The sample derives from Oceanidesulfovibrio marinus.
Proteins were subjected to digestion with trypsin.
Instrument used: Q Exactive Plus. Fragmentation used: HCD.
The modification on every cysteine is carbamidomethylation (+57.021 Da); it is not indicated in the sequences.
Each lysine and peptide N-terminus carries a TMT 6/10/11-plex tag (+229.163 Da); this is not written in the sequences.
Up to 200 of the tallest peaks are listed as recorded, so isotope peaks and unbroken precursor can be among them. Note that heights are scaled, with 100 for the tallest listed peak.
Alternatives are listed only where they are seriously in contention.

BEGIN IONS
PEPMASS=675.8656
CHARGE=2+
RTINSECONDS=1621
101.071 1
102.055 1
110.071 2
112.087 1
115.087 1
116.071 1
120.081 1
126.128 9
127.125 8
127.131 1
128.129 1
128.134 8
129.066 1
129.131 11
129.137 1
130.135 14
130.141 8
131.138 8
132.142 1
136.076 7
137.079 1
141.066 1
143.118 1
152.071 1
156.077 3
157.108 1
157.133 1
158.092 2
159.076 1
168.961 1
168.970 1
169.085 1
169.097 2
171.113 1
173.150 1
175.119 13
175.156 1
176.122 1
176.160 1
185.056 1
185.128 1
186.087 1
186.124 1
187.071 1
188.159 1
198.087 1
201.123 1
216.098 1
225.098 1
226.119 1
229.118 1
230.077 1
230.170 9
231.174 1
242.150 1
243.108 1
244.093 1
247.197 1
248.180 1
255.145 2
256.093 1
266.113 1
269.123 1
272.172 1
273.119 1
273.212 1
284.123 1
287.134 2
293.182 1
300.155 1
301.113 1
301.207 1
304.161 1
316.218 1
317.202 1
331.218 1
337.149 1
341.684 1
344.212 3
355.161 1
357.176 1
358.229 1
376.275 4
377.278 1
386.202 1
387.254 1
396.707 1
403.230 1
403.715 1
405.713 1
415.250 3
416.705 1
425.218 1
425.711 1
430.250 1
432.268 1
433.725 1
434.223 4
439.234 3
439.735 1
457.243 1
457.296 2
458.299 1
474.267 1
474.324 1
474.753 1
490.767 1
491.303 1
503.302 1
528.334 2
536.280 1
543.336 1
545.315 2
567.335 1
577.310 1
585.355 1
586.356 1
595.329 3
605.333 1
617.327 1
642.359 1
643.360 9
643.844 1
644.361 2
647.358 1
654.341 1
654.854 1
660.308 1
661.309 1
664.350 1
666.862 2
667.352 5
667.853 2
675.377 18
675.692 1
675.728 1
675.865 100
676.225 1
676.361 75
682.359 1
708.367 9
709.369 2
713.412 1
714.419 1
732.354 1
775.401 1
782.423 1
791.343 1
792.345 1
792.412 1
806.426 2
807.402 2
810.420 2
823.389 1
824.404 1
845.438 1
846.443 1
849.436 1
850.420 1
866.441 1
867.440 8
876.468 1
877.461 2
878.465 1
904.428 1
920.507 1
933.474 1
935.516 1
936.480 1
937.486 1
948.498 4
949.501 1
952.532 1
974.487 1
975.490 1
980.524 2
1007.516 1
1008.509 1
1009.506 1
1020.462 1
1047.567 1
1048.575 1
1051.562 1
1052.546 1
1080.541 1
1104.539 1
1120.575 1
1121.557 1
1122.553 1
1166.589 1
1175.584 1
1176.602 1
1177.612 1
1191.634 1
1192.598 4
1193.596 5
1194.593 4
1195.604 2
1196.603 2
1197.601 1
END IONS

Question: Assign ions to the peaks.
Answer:
102.055 → immonium E
112.087 → immonium R-NH3
126.128 → reporter
127.125 → reporter
127.131 → reporter
128.129 → reporter
128.134 → reporter
129.131 → reporter
129.137 → reporter
130.135 → reporter
130.141 → reporter
131.138 → reporter
132.142 → reporter M+1
136.076 → immonium Y
137.079 → immonium Y M+1
143.118 → internal-AV-CO
157.108 → y1-H2O
157.133 → internal-AL-CO
158.092 → y1-NH3
171.113 → internal-AV
175.119 → y1
176.122 → y1 M+1
185.128 → internal-AL
201.123 → internal-LD-CO
229.118 → internal-LD
230.170 → whole tag
231.174 → whole tag M+1
242.150 → internal-AAV
287.134 → y2-NH3
300.155 → internal-ALD
304.161 → y2
316.218 → a1
344.212 → b1
386.202 → y3-NH3
387.254 → a2
403.230 → y3
415.250 → b2
457.243 → y4-NH3
474.267 → y4
528.334 → b3
643.360 → b4
644.361 → b4 M+1
666.862 → prec-H2O²⁺
667.352 → prec-NH3²⁺
667.853 → prec-NH3²⁺ M+1
675.865 → prec²⁺
676.361 → prec²⁺ M+1
708.367 → y6
709.369 → y6 M+1
806.426 → b5
823.389 → y7
877.461 → b6
878.465 → b6 M+1
920.507 → a7
936.480 → y8
937.486 → y8 M+1
948.498 → b7
949.501 → b7 M+1
1007.516 → y9
1047.567 → b8
1048.575 → b8 M+1
1176.602 → b9
1177.612 → b9 M+1

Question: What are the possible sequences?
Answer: NALDYAAVER
Estimated probability: 0.99
Alternatives: none in contention

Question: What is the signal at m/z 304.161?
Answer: At m/z 304.161: y2, corresponding to the last 2 residues (ER), charge 1+.

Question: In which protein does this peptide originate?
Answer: 4-alpha-glucanotransferase (malQ, A0A6P1ZKN4), residues 98 to 107.